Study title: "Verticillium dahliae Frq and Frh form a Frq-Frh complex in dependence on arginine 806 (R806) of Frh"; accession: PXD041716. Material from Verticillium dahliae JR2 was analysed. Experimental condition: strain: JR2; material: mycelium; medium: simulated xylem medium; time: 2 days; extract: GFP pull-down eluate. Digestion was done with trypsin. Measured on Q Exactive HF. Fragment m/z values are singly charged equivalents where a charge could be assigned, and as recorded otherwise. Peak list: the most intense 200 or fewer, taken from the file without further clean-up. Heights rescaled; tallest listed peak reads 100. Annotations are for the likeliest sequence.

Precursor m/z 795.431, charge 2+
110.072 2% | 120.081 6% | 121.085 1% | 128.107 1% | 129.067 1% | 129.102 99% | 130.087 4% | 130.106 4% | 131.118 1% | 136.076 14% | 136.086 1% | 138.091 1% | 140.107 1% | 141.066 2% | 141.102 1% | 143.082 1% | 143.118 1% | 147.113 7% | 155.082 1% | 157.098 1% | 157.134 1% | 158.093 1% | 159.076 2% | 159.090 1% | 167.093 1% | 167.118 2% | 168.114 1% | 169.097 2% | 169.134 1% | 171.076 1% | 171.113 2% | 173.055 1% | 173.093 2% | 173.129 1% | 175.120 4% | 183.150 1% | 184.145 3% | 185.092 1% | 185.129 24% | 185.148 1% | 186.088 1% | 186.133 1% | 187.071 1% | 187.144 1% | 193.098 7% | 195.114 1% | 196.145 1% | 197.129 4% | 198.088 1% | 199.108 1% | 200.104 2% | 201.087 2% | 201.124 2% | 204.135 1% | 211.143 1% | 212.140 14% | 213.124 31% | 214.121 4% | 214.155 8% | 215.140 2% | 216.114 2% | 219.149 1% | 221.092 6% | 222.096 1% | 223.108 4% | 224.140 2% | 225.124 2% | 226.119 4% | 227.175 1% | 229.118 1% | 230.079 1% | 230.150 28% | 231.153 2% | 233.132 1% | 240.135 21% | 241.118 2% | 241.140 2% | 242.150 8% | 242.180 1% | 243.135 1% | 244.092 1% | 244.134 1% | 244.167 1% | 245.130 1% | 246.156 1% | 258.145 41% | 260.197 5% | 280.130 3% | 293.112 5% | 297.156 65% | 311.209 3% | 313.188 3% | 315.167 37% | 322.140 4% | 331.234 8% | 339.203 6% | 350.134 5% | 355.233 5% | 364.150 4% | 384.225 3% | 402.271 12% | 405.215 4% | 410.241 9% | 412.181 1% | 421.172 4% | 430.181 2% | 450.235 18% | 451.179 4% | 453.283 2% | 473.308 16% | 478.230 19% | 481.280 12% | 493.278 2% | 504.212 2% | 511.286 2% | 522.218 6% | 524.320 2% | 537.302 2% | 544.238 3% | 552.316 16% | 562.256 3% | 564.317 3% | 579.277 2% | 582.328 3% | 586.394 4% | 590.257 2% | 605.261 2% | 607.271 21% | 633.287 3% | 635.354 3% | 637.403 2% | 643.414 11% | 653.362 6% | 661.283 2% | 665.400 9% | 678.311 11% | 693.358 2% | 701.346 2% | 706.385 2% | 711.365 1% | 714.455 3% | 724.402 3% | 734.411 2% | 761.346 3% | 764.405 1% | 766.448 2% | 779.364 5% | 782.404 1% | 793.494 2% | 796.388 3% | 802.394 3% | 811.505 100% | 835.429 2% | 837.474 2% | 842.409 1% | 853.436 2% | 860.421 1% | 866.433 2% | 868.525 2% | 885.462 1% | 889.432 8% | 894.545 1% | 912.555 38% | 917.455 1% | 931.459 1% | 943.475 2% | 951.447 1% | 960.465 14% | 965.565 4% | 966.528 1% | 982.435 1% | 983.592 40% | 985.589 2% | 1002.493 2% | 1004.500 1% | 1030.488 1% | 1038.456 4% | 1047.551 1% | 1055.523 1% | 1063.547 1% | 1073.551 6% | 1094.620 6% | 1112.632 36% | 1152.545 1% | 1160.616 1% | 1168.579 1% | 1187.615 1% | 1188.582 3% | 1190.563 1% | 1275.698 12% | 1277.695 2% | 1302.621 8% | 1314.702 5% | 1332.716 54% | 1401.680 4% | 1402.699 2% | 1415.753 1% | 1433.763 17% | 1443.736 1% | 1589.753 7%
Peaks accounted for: 147.113 y1, 260.197 y2, 331.234 y3, 402.271 y4, 473.308 y5, 586.394 y6, 643.414 y7, 714.455 y8, 811.505 y9, 912.555 y10, 983.592 y11, 1112.632 y12, 1275.698 y13, 1332.716 y14, 1433.763 y15, 157.098 b1, 258.145 b2, 315.167 b3, 478.230 b4, 607.271 b5, 678.311 b6, 779.364 b7, 1188.582 b12, 130.087 y1-NH3, 894.545 y10-H2O, 1094.620 y12-H2O, 1314.702 y14-H2O, 1415.753 y15-H2O, 240.135 b2-H2O, 297.156 b3-H2O, 761.346 b7-H2O, 129.102 a1, 230.150 a2, 450.235 a4, 579.277 a5, 129.067 internal AG, 141.066 internal TG-H2O, 141.102 internal PA-CO, 143.082 internal AA, 143.118 internal GL-CO, 155.082 internal AT-H2O, 157.134 internal LA-CO, 159.076 internal TG, 169.097 internal PA, 171.113 internal GL, 173.093 internal AT, 185.129 internal LA, 193.098 internal GY-CO, 199.108 internal TP, 201.087 internal EA, 214.121 internal AAA, 221.092 internal GY, 226.119 internal PAG, 242.150 internal AGL, 293.112 internal YE, 313.188 internal AGLA, 322.140 internal TGY, 339.203 internal PAGL, 350.134 internal GYE, 364.150 internal YEA, 410.241 internal PAGLA, 421.172 internal GYEA, 481.280 internal PAGLAA, 136.076 imm Y, 130.106 a1 13C, 186.133 internal LA 13C, 222.096 internal GY 13C, 231.153 a2 13C, 241.140 b2-H2O 13C
Best candidate: [Carbamidomethyl]-VTGYEATPAGLAAALK (80%)
Neutral mass: 1588.847 Da